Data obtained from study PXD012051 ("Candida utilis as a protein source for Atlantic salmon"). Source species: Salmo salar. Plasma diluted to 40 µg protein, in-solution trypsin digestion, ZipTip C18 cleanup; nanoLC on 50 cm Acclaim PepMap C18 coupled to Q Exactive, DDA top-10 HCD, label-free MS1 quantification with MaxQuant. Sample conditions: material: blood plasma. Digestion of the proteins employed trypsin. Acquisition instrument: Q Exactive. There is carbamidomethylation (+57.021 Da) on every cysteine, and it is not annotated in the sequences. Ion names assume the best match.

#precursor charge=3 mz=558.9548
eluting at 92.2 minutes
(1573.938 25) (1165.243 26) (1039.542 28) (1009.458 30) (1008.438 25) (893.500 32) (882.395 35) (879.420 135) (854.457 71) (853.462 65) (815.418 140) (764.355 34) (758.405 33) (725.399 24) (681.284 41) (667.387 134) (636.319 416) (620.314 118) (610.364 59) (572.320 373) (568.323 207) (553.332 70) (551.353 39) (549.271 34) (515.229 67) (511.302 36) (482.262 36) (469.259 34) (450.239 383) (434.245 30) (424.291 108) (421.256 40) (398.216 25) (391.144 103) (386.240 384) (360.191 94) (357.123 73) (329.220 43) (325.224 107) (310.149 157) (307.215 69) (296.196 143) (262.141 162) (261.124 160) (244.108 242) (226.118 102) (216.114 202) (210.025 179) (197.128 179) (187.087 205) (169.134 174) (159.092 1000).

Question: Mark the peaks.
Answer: 450.239 is y4, 636.319 is y5 +W, 879.420 is y7 +GW, 244.108 is b2 +GW, 469.259 is b4 +KP, 568.323 is b5 +V, 667.387 is b6 +V, 853.462 is b8 +EG, 1039.542 is b9 +W, 329.220 is y3-CH4SO, 386.240 is y4-CH4SO, 572.320 is y5-CH4SO, 310.149 is y5-NH3^2+, 758.405 is y6-CH4SO, 815.418 is y7-CH4SO, 216.114 is a2, 169.134 is internal PV-CO, 197.128 is internal PV, 296.196 is internal PVV, 325.224 is internal KPV, 391.144 is internal WGM[Oxidation], 424.291 is internal KPVV, 482.262 is internal PVVEG, 511.302 is internal WKPV, 159.092 is imm. W

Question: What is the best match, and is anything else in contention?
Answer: GWKPVVEGWWGM[Oxidation]VK (secure)

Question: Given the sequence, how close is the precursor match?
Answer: Error +2.2 ppm vs. calculated m/z 558.9535.

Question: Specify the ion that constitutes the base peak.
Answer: It is imm. W at m/z 159.092: the immonium ion of tryptophan.